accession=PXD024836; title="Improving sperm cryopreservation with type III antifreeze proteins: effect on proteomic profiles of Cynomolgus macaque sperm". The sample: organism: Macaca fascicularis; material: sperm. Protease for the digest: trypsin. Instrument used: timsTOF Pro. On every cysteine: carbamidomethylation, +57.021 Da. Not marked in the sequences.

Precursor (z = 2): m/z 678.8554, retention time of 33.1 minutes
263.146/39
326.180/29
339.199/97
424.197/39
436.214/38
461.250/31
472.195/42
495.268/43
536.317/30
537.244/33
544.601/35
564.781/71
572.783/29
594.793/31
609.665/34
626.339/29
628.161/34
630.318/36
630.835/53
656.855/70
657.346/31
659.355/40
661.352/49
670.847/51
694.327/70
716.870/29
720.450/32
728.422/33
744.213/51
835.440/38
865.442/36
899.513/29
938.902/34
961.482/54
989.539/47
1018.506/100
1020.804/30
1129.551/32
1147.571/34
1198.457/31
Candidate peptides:
1) PLQGPGLTTTESR [60%]
Annotation: 339.199 b3; 564.781 y11-H2O²⁺; 694.327 y6; 961.482 y9; 1018.506 y10; 1129.551 y11-NH3